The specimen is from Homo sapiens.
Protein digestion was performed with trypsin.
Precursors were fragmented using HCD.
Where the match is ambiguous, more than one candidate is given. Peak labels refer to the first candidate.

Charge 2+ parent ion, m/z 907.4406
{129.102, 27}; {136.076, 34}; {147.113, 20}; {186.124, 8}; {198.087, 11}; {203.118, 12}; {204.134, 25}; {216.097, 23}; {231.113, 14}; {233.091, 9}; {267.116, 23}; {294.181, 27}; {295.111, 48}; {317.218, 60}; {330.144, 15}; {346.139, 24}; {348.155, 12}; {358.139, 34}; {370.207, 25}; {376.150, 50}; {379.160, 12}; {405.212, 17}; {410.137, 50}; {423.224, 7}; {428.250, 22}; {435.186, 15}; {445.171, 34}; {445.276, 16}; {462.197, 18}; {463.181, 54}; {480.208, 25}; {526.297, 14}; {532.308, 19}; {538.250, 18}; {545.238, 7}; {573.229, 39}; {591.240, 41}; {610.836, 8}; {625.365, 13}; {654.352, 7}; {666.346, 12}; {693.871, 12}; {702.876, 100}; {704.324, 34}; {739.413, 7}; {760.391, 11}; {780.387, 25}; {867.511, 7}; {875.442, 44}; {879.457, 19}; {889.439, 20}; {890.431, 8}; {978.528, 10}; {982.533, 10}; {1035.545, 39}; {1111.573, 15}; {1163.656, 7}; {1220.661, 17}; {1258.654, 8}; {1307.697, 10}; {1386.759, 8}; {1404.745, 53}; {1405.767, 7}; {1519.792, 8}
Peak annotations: y1 147.113, y2 294.181, y3 423.224, y4 538.250, y5 666.346, y6 780.387, y7 879.457, y8 978.528, y9 1035.545, y11 1220.661, y11 2+ 610.836, y12 1307.697, y12 2+ 654.352, y13 1404.745, y13 2+ 702.876, y14 2+ 760.391, b2 295.111, b3 410.137, y1-H2O 129.102, y3-H2O 405.212, y13-H2O 2+ 693.871, b2-CH4SO 231.113, b3-CH4SO 346.139, a2 267.116, p-CH4SO 2+ 875.442, internal PSGK 370.207, internal PSGKGV 526.297
Plausible peptides:
* M(+15.99)FDPSGKGVVNKDEFK	0.99
Mods: oxidation on M1
Molecular formula: C80H124N20O26S
Intensity explained: 48%
Cleavages seen: 13 of 15
From protein: Myosin regulatory light chain 2, atrial isoform (MYL7, Q01449)
Protein's organism: Homo sapiens
Residues whose order the peaks leave open: M1-F2, G6-K7